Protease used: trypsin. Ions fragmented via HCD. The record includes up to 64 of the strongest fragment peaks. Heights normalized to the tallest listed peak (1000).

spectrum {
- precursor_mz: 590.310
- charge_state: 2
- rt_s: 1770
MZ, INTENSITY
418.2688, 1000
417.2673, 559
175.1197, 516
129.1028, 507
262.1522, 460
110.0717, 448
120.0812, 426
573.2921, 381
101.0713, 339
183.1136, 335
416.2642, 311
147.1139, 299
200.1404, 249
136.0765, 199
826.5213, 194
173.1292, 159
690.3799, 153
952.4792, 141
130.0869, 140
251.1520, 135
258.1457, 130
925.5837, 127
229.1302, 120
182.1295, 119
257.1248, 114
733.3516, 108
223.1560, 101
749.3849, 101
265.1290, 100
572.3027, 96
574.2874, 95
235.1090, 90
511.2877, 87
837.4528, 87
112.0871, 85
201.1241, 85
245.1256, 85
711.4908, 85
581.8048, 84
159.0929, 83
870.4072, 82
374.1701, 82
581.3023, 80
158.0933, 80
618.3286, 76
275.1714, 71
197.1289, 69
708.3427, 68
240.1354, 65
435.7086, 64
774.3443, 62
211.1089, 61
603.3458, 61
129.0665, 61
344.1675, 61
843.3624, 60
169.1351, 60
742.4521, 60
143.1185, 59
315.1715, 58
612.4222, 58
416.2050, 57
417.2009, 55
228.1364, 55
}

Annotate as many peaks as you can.
y1-H2O+ (129.1028), immonium F (120.0812), a1+ (101.0713), y1+ (147.1139), a2+ (200.1404), y6+ (690.3799), y8+ (952.4792), y1-NH3+ (130.0869), y2-NH3+ (258.1457), y7+ (837.4528), parent-NH3++ (581.8048), parent-H2O++ (581.3023), y2+ (275.1714), b7-H2O+ (774.3443), b2-NH3+ (211.1089), y5+ (603.3458), a3+ (315.1715), b2+ (228.1364)

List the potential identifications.
QVDFSNTLQK [99%]

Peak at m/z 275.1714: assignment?
m/z 275.1714: y2+, the last 2 residues (QK), charge 1+.

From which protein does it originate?
2-isopropylmalate synthase 2, mitochondrial (LEU9, Q12166), residues 438 to 447.

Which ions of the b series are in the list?
b2.

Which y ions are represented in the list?
y1, y2, y5, y6, y7 and y8.